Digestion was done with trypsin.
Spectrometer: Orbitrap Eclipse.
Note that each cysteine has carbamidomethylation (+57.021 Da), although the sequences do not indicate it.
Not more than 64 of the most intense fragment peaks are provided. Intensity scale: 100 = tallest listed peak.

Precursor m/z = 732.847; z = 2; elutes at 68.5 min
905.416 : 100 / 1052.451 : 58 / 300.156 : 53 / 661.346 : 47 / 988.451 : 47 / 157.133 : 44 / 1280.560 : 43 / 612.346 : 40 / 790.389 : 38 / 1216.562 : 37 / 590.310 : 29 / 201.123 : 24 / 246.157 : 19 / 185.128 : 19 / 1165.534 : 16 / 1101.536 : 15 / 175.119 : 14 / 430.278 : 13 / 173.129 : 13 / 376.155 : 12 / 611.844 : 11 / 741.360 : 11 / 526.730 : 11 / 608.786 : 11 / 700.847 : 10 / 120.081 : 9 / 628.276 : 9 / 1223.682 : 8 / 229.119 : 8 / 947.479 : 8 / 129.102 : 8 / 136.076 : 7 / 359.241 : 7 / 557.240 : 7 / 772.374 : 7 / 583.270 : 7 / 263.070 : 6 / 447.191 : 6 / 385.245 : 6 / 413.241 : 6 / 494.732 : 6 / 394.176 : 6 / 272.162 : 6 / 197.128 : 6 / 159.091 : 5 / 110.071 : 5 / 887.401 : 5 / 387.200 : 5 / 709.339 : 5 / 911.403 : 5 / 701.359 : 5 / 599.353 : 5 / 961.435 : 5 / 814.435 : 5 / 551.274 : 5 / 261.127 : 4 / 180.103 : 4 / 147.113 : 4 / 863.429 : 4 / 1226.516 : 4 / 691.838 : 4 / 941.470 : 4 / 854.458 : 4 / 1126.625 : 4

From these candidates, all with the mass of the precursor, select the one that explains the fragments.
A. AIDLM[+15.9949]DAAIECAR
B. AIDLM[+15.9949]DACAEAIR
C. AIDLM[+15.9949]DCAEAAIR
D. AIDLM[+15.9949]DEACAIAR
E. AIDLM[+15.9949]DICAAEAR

AIDLM[+15.9949]DEACAIAR, candidate D.

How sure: 0.99
Peak annotations: 175.119: y1, 246.157: y2, 359.241: y3, 430.278: y4, 590.310: y5, 661.346: y6, 790.389: y7, 905.416: y8, 1052.451: y9, 526.730: y9^2, 1165.534: y10, 583.270: y10^2, 1280.560: y11, 185.128: b2, 300.156: b3, 413.241: b4, 772.374: y7-H2O, 887.401: y8-H2O, 988.451: y9-CH4SO, 494.732: y9-CH4SO^2, 1101.536: y10-CH4SO, 551.274: y10-CH4SO^2, 1216.562: y11-CH4SO, 157.133: a2, 272.162: a3, 385.245: a4, 700.847: p-CH4SO^2, 201.123: internal ID-CO, 229.119: internal ID, 261.127: internal LM[+15.9949], 263.070: internal M[+15.9949]D, 376.155: internal DLM[+15.9949]